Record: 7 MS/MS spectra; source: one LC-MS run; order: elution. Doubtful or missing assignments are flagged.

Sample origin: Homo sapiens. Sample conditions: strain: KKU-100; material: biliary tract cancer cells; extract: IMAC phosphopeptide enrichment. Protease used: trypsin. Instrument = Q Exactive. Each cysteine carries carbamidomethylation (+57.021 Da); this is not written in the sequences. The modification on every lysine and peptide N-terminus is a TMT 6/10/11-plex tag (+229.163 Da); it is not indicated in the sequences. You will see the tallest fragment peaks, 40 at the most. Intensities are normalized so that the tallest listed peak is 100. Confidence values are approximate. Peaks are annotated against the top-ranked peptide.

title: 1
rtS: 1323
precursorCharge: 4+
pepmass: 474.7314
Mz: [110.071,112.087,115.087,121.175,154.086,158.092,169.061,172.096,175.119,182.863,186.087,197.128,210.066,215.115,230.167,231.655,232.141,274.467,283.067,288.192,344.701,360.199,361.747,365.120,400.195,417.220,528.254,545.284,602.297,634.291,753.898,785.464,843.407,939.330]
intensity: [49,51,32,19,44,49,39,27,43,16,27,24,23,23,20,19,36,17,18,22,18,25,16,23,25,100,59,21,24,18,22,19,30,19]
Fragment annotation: 175.12 = y1, 232.14 = y2, 360.20 = y3, 417.22 = y4, 545.28 = y5, 602.30 = y6, 843.41 = y9, 158.09 = y1-NH3, 215.12 = y2-NH3, 400.20 = y4-NH3, 528.25 = y5-NH3, 186.09 = int GQ, 112.09 = R-NH3 immonium
Top candidate: RTS(ph)NERPGSGQGQGR
Match confidence: 50%
Could also be: RT(ph)SNERPGSGQGQGR, probability 35%; RTSNERPGS(ph)GQGQGR, probability 15%
Localization is not certain.

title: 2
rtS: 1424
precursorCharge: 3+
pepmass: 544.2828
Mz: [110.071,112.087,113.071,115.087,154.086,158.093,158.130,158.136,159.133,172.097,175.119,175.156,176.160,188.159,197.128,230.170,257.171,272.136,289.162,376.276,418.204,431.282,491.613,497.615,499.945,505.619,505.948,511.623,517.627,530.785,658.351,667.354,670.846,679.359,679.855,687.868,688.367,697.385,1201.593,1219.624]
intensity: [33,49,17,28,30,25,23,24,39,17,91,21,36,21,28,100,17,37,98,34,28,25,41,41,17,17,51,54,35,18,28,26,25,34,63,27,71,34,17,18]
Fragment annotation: 175.12 = y1, 289.16 = y2, 418.20 = y3, 158.09 = y1-NH3, 272.14 = y2-NH3, 530.79 = y7-H3PO4^2+, 511.62 = parent-H3PO4^3+, 112.09 = R-NH3 immonium, 230.17 = tag ion
Top candidate: SRS(ph)SKEENR
Match confidence: 40%
Could also be: SRSS(ph)KEENR, probability 35%; S(ph)RSSKEENR, probability 20%
Localization is not certain.

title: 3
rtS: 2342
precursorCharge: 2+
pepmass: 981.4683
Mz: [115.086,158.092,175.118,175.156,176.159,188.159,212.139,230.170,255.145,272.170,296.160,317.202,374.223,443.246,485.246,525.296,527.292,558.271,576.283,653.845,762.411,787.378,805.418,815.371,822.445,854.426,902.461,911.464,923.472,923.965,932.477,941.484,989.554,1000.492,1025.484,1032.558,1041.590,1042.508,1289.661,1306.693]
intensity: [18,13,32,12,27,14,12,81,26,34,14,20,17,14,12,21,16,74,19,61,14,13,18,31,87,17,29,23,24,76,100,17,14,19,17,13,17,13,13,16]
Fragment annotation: 175.12 = y1, 272.17 = y2, 527.29 = y5, 822.45 = y8, 525.30 = y10^2+, 1306.69 = y13, 653.85 = y13^2+, 317.20 = b1, 374.22 = b2, 158.09 = y1-NH3, 255.15 = y2-NH3, 805.42 = y8-NH3, 1032.56 = y10-NH3, 1289.66 = y13-NH3, 443.25 = b3-H3PO4, 558.27 = b4-H3PO4, 815.37 = b7-H3PO4, 1042.51 = b9-H3PO4, 932.48 = parent-H3PO4^2+, 296.16 = int PPT, 230.17 = tag ion
Top candidate: SGS(ph)DAGEARPPTPASPR
Match confidence: 98%
Could also be: -

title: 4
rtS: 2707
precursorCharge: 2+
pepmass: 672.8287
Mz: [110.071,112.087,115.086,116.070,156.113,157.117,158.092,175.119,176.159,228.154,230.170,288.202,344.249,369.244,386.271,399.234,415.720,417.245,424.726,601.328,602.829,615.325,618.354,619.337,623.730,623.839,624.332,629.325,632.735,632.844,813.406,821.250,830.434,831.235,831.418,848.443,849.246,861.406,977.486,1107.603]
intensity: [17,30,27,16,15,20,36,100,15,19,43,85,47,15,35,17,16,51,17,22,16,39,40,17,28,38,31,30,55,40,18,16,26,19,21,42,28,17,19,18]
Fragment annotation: 175.12 = y1, 288.20 = y2, 417.25 = y3, 629.33 = y5, 386.27 = b1, 158.09 = y1-NH3, 399.23 = y3-H2O, 861.41 = y7-H3PO4, 618.35 = b3-H3PO4, 830.43 = b5-H3PO4, 415.72 = b5-H3PO4^2+, 623.84 = parent-H3PO4^2+, 112.09 = R-NH3 immonium, 230.17 = tag ion
Top candidate: RYS(ph)PDELR
Match confidence: 99%
Could also be: -

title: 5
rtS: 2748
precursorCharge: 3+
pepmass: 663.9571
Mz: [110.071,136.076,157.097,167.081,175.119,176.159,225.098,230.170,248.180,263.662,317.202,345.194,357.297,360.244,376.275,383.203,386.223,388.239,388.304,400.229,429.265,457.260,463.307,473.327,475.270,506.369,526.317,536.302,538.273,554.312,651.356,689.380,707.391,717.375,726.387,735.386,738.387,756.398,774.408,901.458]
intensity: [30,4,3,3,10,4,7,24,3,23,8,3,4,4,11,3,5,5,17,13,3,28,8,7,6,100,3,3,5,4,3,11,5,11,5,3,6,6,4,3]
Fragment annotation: 175.12 = y1, 400.23 = y3, 317.20 = b1, 388.24 = b2, 475.27 = b3, 735.39 = b5, 383.20 = y3-NH3, 756.40 = y7-H3PO4, 457.26 = b3-H2O, 554.31 = b4-H2O, 717.38 = b5-H2O, 901.46 = b7-H3PO4, 360.24 = a2, 707.39 = a5, 110.07 = H immonium, 136.08 = Y immonium, 230.17 = tag ion
Top candidate: SASPYPS(ph)HSLSS(ph)PQR
Match confidence: 55%
Could also be: SASPYPS(ph)HS(ph)LSSPQR, probability 15%; SASPYPS(ph)HSLS(ph)SPQR, probability 10%; SAS(ph)PYPSHSLSS(ph)PQR, probability 5%
Localization is not certain.

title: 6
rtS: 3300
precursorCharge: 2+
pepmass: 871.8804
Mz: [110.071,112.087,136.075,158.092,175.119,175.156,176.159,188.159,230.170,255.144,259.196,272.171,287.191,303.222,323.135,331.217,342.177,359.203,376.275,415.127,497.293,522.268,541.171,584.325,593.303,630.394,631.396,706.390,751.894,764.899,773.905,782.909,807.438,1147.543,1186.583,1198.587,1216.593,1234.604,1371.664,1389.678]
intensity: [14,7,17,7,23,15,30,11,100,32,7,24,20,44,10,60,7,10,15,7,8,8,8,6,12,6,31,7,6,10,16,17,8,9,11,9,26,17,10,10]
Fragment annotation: 175.12 = y1, 272.17 = y2, 359.20 = y3, 522.27 = y4, 593.30 = y5, 706.39 = y6, 807.44 = y7, 331.22 = b1, 158.09 = y1-NH3, 255.14 = y2-NH3, 342.18 = y3-NH3, 497.29 = b3-H3PO4, 584.33 = b4-H3PO4, 303.22 = a1, 112.09 = R-NH3 immonium, 136.08 = Y immonium, 230.17 = tag ion
Top candidate: TPS(ph)SSS(ph)TLAYSPR
Match confidence: 25%
Could also be: TPS(ph)SS(ph)STLAYSPR, probability 20%; T(ph)PSSSS(ph)TLAYSPR, probability 10%; TPSS(ph)SS(ph)TLAYSPR, probability 10%
Localization is not certain.

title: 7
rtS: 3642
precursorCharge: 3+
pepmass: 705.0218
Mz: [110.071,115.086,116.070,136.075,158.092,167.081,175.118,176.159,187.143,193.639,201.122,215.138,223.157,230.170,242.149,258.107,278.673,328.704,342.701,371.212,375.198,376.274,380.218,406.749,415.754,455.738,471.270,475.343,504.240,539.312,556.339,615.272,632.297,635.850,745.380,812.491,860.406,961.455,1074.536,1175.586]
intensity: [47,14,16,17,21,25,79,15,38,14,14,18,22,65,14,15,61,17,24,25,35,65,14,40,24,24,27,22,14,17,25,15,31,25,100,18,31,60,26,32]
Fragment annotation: 175.12 = y1, 375.20 = y3, 504.24 = y4, 632.30 = y5, 745.38 = y6, 860.41 = y7, 961.46 = y8, 1074.54 = y9, 1175.59 = y10, 193.64 = b1^2+, 158.09 = y1-NH3, 615.27 = y5-NH3, 556.34 = b3-H3PO4, 278.67 = b3-H3PO4^2+, 342.70 = b4-H3PO4^2+, 371.21 = b5-H3PO4^2+, 471.27 = b7-H3PO4^2+, 635.85 = b10-H3PO4^2+, 187.14 = int TL-CO, 201.12 = int VT, 215.14 = int TL, 242.15 = int LQ, 258.11 = int QE, 230.17 = tag ion
Top candidate: RST(ph)QGVTLTDLQEAER
Match confidence: 80%
Could also be: RS(ph)TQGVTLTDLQEAER, probability 20%
Localization is not certain.